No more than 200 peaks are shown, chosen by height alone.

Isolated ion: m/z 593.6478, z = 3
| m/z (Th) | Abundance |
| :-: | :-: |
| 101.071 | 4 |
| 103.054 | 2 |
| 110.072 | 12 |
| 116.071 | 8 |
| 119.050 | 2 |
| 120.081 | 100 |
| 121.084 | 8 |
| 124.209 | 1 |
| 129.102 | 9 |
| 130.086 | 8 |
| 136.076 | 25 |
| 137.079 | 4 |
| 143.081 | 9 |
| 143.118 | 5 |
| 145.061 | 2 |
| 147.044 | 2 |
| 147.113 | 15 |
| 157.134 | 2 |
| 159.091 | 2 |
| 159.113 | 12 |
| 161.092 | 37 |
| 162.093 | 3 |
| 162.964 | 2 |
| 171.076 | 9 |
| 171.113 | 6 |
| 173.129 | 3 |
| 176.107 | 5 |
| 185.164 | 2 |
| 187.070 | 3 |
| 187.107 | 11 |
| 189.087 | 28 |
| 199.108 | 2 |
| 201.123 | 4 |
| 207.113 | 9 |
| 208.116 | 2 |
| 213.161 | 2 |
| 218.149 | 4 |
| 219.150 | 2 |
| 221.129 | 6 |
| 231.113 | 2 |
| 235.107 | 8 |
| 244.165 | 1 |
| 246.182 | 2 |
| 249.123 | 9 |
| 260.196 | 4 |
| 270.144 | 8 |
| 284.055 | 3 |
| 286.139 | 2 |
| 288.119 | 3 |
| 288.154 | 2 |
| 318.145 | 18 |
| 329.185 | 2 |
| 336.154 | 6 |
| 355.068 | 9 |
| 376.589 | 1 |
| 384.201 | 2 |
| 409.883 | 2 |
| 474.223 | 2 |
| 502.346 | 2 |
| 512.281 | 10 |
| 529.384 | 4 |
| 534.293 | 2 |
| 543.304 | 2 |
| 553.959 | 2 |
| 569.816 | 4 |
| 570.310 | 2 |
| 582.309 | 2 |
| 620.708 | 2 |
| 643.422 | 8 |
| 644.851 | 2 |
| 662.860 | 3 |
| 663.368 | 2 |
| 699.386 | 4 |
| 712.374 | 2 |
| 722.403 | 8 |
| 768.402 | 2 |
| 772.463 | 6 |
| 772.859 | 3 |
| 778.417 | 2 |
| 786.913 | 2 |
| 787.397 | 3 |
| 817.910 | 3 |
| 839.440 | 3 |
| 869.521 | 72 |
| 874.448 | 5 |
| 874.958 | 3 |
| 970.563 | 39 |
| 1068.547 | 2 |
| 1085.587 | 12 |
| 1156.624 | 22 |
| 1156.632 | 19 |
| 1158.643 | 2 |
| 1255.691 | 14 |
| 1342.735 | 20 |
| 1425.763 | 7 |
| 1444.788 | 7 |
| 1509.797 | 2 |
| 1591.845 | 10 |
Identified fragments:
y1 +K	147.113
y2 +L	260.196
y4 +LR	529.384
y5 +N	643.422
y6 +E	772.463
y7 +P	869.521
y8 +T	970.563
y9 +D	1085.587
y9++	543.304
y10 +A	1156.632
y11 +V	1255.691
y12 +S	1342.735
y13++ +T	722.403
y15++ +SF	839.440
b2 +TS	189.087
b3 +F	336.154
y1-H2O	129.102
y1-NH3	130.086
y9-NH3	1068.547
y9-H2O++	534.293
y10-H2O++	569.816
y10-NH3++	570.310
y12-H2O++	662.860
y13-H2O	1425.763
y14-H2O++	786.913
b2-H2O	171.076
b3-H2O	318.145
a2	161.092
int. VA-CO	143.118
int. SV-CO	159.113
int. VA	171.113
int. AD	187.070
int. SV	187.107
int. TP	199.108
int. SF-CO	207.113
int. FT-CO	221.129
int. FT-H2O	231.113
int. SF	235.107
int. FT	249.123
int. TSV-H2O	270.144
int. VAD	286.139
int. ADT	288.119
int. TSV	288.154
Imm-F	120.081
Imm-F M+1	121.084
a2 M+1	162.093
int. SF-CO M+1	208.116
Best match: TSFTSVADTPENLRLK
Posterior probability: 0.99
Also possible: none in contention
Formula: C77H127N21O27; Monoisotopic mass: 1777.9210 Da; Error: +0.3 ppm; Explained intensity: 73%; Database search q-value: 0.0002; Protein: LIM and SH3 domain protein 1 (lasp1, Q6NYJ1); Protein's organism: Danio rerio; Measured neutral mass: 1777.922 Da; Order not shown by the fragments: L13-R14

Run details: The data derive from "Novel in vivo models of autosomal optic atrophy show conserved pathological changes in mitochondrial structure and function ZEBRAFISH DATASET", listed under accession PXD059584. Taxon: Danio rerio. The sample: material: larval heads. The proteins underwent trypsin digestion. Note that the instrument was Q Exactive. Fragment peaks have been charge-reduced to 1+ wherever their charge could be determined.